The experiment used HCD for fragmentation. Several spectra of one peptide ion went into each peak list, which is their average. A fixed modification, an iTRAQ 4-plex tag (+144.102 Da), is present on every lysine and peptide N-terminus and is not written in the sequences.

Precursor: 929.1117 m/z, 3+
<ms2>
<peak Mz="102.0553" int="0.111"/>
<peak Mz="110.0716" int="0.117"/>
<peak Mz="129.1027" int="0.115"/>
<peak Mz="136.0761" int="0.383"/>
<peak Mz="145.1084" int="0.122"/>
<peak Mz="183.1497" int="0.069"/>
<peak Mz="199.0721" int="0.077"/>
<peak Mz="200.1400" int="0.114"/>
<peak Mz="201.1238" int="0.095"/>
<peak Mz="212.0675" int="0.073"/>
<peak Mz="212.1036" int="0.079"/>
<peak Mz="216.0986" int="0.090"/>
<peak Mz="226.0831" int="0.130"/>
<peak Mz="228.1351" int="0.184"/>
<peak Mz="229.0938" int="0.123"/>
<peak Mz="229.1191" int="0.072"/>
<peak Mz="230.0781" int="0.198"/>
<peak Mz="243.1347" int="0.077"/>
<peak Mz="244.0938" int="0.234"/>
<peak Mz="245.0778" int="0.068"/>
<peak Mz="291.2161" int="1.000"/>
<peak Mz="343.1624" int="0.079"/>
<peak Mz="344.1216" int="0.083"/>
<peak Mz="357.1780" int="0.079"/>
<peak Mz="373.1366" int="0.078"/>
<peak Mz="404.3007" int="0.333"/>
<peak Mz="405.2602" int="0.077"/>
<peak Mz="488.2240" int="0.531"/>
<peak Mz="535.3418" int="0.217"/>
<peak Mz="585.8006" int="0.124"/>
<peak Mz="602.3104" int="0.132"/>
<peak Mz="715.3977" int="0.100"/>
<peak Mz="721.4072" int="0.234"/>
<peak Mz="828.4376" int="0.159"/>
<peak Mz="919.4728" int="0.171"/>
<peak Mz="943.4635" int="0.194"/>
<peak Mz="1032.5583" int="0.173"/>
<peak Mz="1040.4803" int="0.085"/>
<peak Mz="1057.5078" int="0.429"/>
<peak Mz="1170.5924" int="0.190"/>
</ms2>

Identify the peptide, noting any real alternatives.
NNDILNDNILNEELS(+79.97)EGEMIK (prob. 0.99)

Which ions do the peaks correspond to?
m/z 291.2161: y1
m/z 404.3007: y2
m/z 535.3418: y3
m/z 721.4072: y5
m/z 488.2240: b3
m/z 828.4376: b6
m/z 943.4635: b7
m/z 1057.5078: b8
m/z 1170.5924: b9
m/z 919.4728: y7-H3PO4
m/z 1032.5583: y8-H3PO4
m/z 1040.4803: b8-NH3
m/z 200.1400: internal-LN-CO
m/z 201.1238: internal-DI-CO
m/z 216.0986: internal-NE-CO
m/z 226.0831: internal-NE-H2O
m/z 228.1351: internal-LN
m/z 229.1191: internal-DI
m/z 230.0781: internal-ND
m/z 243.1347: internal-EL
m/z 244.0938: internal-NE
m/z 343.1624: internal-NDI
m/z 344.1216: internal-NDN
m/z 357.1780: internal-LNE
m/z 373.1366: internal-NEE
m/z 102.0553: E immonium
m/z 145.1084: tag ion

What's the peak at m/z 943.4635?
The annotation at m/z 943.4635 is b7, which stands for the first 7 residues (NNDILND), charge 1+.

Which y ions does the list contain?
y1, y2, y3 and y5.

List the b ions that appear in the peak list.
b3, b6, b7, b8 and b9.